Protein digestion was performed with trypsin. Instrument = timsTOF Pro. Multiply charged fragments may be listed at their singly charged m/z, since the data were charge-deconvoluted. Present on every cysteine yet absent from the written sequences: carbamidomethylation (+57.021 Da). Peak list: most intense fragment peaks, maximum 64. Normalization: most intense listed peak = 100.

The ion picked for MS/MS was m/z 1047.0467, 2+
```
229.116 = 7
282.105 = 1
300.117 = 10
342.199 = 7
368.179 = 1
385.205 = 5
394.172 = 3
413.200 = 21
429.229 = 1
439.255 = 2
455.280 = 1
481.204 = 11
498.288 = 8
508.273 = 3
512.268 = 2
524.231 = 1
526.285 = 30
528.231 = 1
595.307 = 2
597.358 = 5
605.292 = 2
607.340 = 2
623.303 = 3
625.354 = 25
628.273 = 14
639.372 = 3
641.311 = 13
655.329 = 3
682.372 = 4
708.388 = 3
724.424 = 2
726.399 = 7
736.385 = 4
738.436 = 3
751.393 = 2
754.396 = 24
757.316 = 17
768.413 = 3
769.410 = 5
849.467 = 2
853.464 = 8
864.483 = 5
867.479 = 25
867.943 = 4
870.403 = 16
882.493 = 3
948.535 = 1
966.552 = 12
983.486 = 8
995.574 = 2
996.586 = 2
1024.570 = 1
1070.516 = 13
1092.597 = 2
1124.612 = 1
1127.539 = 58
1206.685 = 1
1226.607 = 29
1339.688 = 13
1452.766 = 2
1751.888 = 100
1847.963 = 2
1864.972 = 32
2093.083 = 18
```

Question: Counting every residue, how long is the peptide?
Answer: The peptide has 19 residues.

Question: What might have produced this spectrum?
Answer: VEIPSDLLVGSIIEFSCSK
Assignment confidence: 99%
Also possible: none in contention

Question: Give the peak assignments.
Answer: 394.172 is y3, 481.204 is y4, 628.273 is y5, 757.316 is y6, 870.403 is y7, 983.486 is y8, 1070.516 is y9, 1127.539 is y10, 1226.607 is y11, 1339.688 is y12, 1452.766 is y13, 1751.888 is y16, 1864.972 is y17, 229.116 is b2, 342.199 is b3, 439.255 is b4, 526.285 is b5, 641.311 is b6, 754.396 is b7, 867.479 is b8, 966.552 is b9, 605.292 is y11-NH3++, 867.943 is y16-NH3++, 1847.963 is y17-NH3, 508.273 is b5-H2O, 623.303 is b6-H2O, 736.385 is b7-H2O, 849.467 is b8-H2O, 948.535 is b9-H2O, 1092.597 is b11-H2O, 498.288 is a5, 726.399 is a7, 2093.083 is prec, 282.105 is PSD-H2O internal, 300.117 is PSD internal, 413.200 is IPSD internal, 625.354 is PSDLLV internal

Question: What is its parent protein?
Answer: Zona pellucida sperm-binding protein 3 receptor (Zp3r, Q60736), residues 107 to 125.

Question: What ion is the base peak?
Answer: Peak at m/z 1751.888, assigned y16: the last 16 residues (PSDLLVGSIIEFSCSK), charge 1+.